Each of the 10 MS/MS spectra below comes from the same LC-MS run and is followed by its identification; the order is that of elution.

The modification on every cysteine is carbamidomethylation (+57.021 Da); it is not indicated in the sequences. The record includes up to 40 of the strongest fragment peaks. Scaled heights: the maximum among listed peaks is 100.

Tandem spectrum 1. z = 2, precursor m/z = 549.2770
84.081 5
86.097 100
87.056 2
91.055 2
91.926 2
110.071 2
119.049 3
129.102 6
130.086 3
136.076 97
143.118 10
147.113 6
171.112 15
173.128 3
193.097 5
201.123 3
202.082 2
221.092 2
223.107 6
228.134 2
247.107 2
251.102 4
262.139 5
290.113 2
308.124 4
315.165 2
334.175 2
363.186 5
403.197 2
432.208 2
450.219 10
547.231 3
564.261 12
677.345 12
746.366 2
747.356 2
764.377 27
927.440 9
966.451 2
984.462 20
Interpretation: LGYSLNSTDK
How sure: 99%
Fragment annotation: imm(K-NH3) at 84.081; imm(L/I) at 86.097; imm(N) at 87.056; y1-H2O at 129.102; y1-NH3 at 130.086; imm(Y) at 136.076; a2 at 143.118; y1 at 147.113; b2 at 171.112; int SL-CO at 173.128; int GY-CO at 193.097; int SL at 201.123; int NS at 202.082; int GY at 221.092; int YS-CO at 223.107; int LN at 228.134; int YS at 251.102; y2 at 262.139; int GYS-H2O at 290.113; int GYS at 308.124; int SLN at 315.165; b3 at 334.175; y3 at 363.186; b4-H2O at 403.197; y4-H2O at 432.208; y4 at 450.219; y5-NH3 at 547.231; y5 at 564.261; y6 at 677.345; y7-H2O at 746.366; y7-NH3 at 747.356; y7 at 764.377; y8 at 927.440; y9-H2O at 966.451; y9 at 984.462

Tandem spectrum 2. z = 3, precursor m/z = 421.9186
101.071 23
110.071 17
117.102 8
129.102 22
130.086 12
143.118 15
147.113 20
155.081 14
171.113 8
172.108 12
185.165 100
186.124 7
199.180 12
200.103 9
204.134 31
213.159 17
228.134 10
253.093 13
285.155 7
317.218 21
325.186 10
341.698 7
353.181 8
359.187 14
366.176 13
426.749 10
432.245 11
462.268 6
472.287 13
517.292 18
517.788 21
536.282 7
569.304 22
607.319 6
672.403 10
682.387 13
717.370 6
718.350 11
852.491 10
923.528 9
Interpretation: LVQAGLLHDIGK
How sure: 99%
Fragment annotation: imm(Q) at 101.071; imm(H) at 110.071; y1-H2O at 129.102; y1-NH3 at 130.086; int GL-CO at 143.118; y1 at 147.113; int GL at 171.113; int QA-CO at 172.108; a2 at 185.165; y2-H2O at 186.124; int QA at 200.103; y2 at 204.134; b2 at 213.159; int VQ at 228.134; int HD at 253.093; y5(2+) at 285.155; y3 at 317.218; y6(2+) at 341.698; int LHD at 366.176; y8(2+) at 426.749; y4 at 432.245; y9(2+) at 462.268; y10-H2O(2+) at 517.292; y10-NH3(2+) at 517.788; y5 at 569.304; y6 at 682.387; y8 at 852.491; y9 at 923.528

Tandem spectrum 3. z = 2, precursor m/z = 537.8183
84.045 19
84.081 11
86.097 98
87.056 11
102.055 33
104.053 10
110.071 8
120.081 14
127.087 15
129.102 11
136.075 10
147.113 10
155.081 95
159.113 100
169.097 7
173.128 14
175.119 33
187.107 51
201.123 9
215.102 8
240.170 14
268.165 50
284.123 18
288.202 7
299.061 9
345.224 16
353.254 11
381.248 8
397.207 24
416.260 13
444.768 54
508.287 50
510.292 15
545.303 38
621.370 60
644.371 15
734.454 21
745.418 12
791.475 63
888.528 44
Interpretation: SVPGIIYGLR
How sure: 99%
Fragment annotation: imm(L/I) at 86.097; int PG-CO at 127.087; imm(Y) at 136.075; int PG at 155.081; a2 at 159.113; b2-H2O at 169.097; y1 at 175.119; b2 at 187.107; int PGI at 268.165; y2 at 288.202; y3 at 345.224; int PGII at 381.248; y8(2+) at 444.768; y4 at 508.287; y5 at 621.370; y6 at 734.454; y7 at 791.475; y8 at 888.528

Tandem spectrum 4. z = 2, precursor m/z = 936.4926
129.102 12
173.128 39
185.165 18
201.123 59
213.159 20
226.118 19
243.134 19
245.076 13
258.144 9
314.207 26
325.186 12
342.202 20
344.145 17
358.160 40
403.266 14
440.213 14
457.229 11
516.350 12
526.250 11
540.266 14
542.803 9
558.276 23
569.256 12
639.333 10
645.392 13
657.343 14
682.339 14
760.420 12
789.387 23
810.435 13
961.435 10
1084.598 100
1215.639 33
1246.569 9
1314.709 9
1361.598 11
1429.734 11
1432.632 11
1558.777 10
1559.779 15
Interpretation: SLIEDVMPQVDELKQK
How sure: 99%
Fragment annotation: y1-H2O at 129.102; a2 at 173.128; b2 at 201.123; int PQ at 226.118; int IE at 243.134; int ED at 245.076; y2-NH3 at 258.144; b3 at 314.207; int PQV at 325.186; int EDV at 344.145; int IED at 358.160; y3 at 403.266; int PQVD at 440.213; int IEDV at 457.229; y4 at 516.350; b5-H2O at 540.266; y9(2+) at 542.803; b5 at 558.276; int PQVDE at 569.256; b6-H2O at 639.333; y5 at 645.392; b6 at 657.343; int PQVDEL at 682.339; y6 at 760.420; y9 at 1084.598; y10 at 1215.639; y11 at 1314.709; y12 at 1429.734; y13 at 1558.777; y13 M+1 at 1559.779

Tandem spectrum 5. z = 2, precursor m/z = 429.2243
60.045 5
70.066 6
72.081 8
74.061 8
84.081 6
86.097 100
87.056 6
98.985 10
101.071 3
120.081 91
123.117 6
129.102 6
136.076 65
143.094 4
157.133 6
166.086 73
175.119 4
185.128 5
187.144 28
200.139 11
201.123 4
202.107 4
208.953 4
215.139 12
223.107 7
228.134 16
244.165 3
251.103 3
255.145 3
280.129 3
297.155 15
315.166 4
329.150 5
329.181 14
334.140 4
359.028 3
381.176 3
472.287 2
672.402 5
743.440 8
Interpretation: TINLSYF
How sure: 90%
Fragment annotation: imm(S) at 60.045; a1 at 74.061; imm(L/I) at 86.097; imm(N) at 87.056; imm(F) at 120.081; imm(Y) at 136.076; y1 at 166.086; a2 at 187.144; int IN-CO at 200.139; int LS at 201.123; b2 at 215.139; int SY-CO at 223.107; int IN at 228.134; int SY at 251.103; int NLS-H2O at 297.155; int NLS at 315.166; y2 at 329.150; b3 at 329.181

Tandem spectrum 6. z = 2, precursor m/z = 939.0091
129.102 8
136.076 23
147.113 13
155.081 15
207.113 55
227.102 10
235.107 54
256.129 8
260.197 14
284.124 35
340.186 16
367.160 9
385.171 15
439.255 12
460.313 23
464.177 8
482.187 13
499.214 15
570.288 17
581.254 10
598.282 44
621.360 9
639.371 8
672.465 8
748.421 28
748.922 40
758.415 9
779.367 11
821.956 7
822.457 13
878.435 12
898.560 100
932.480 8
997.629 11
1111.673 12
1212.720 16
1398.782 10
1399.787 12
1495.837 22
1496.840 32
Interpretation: AYFPGETNVPELVSLIK
How sure: 99%
Fragment annotation: y1-H2O at 129.102; imm(Y) at 136.076; y1 at 147.113; int PG at 155.081; a2 at 207.113; int PE at 227.102; b2 at 235.107; y2 at 260.197; int PGE at 284.124; int PEL at 340.186; int PGET at 385.171; int VPEL at 439.255; y4 at 460.313; int PGETN at 499.214; int PGETNV at 598.282; int PELVSL at 639.371; y6 at 672.465; y14(2+) at 748.421; y14(2+) M+1 at 748.922; y15(2+) at 821.956; y15(2+) M+1 at 822.457; y8 at 898.560; y9 at 997.629; y10 at 1111.673; y11 at 1212.720; y13 at 1398.782; y13 M+1 at 1399.787; y14 at 1495.837; y14 M+1 at 1496.840

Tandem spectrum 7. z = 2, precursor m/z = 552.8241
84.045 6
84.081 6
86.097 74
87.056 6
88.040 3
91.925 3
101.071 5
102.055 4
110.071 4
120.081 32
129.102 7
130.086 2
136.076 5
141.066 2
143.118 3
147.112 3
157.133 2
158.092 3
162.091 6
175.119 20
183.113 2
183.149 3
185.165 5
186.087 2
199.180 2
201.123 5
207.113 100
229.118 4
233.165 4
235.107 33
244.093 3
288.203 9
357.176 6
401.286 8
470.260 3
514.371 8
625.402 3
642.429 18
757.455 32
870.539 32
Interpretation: SFLDQLLLR
How sure: 99%
Fragment annotation: imm(Q-NH3) at 84.045; imm(L/I) at 86.097; imm(D) at 88.040; imm(Q) at 101.071; imm(F) at 120.081; y1-NH3 at 158.092; y1 at 175.119; int LD-CO at 201.123; a2 at 207.113; int LD at 229.118; b2 at 235.107; int DQ at 244.093; y2 at 288.203; int LDQ at 357.176; y3 at 401.286; int LDQL at 470.260; y4 at 514.371; y5-NH3 at 625.402; y5 at 642.429; y6 at 757.455; y7 at 870.539

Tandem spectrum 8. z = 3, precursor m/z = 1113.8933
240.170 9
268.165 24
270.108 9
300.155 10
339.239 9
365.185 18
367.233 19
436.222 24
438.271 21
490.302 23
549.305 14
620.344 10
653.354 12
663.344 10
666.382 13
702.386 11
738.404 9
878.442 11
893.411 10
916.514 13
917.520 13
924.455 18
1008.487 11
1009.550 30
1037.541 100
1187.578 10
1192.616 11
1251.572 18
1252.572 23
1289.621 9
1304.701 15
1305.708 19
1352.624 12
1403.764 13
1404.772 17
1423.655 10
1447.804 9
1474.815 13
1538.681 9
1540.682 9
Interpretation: RTYLEGFGIPGLVAVEVDATGDAMEQALAM[Oxidation]AK
How sure: 90%
Fragment annotation: int GIP at 268.165; int LEG at 300.155; y3 at 365.185; int PGLV at 367.233; y4 at 436.222; int PGLVA at 438.271; y5 at 549.305; y6 at 620.344; b5 at 663.344; b13(2+) at 702.386; b8 at 924.455; y9 at 1008.487; a9 at 1009.550; b9 at 1037.541; y12-CH4SO at 1187.578; y12 at 1251.572; y12 M+1 at 1252.572; b12 at 1304.701; b12 M+1 at 1305.708; y13 at 1352.624; b13 at 1403.764; b13 M+1 at 1404.772; y14 at 1423.655; b14 at 1474.815; y15 at 1538.681

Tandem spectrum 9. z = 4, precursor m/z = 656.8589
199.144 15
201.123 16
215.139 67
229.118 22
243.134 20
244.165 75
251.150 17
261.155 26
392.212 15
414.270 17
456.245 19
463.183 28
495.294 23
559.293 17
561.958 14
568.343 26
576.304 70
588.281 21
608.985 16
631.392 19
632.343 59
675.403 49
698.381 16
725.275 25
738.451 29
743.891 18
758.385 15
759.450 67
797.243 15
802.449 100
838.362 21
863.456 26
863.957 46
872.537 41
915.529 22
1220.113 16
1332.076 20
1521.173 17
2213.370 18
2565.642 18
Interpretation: FGEEFDIPVLHLAQLLGLAM[Oxidation]GLPK
How sure: 90%
Fragment annotation: y2 at 244.165; y4 at 414.270; b4 at 463.183; y6-CH4SO at 568.343; int PVLHLA at 631.392; y6 at 632.343; b6 at 725.275; y8-CH4SO at 738.451; y8 at 802.449; b7 at 838.362; y9 at 915.529

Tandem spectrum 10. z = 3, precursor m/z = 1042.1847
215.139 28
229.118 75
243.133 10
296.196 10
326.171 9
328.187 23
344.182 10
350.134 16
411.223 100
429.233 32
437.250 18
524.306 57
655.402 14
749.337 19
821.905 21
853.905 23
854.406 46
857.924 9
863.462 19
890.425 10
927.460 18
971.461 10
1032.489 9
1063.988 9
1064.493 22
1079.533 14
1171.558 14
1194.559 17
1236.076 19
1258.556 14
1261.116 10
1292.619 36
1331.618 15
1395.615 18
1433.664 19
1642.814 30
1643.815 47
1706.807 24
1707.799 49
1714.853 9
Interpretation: DIVTILETLADYAPITHDTDM[Oxidation]LTEYVR
How sure: 90%
Fragment annotation: int TI at 215.139; b2 at 229.118; int LE at 243.133; int LET-H2O at 326.171; b3 at 328.187; int LET at 344.182; int ADY at 350.134; b4-H2O at 411.223; b4 at 429.233; y3 at 437.250; b5-H2O at 524.306; b6 at 655.402; y14-CH4SO(2+) at 821.905; y14(2+) at 853.905; y14(2+) M+1 at 854.406; y7-CH4SO at 863.462; y7 at 927.460; y18(2+) at 1063.988; y18(2+) M+1 at 1064.493; y9-CH4SO at 1079.533; y10-CH4SO at 1194.559; y10 at 1258.556; y11-CH4SO at 1331.618; y11 at 1395.615; y14-CH4SO at 1642.814; y14-CH4SO M+1 at 1643.815; y14 at 1706.807; y14 M+1 at 1707.799

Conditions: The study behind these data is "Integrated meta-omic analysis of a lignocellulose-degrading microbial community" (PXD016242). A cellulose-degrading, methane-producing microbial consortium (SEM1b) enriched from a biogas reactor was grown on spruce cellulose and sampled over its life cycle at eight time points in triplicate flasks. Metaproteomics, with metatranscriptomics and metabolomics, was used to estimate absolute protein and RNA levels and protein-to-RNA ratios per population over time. Conditions of this sample: organism: SEM1b microbial consortium (Ruminiclostridium thermocellum, Coprothermobacter proteolyticus, Methanothermobacter thermautotrophicus and others); material: cells from culture; medium: spruce cellulose medium; time: 13 h. Proteins were proteolysed with trypsin. Spectra were recorded on Q Exactive using HCD fragmentation.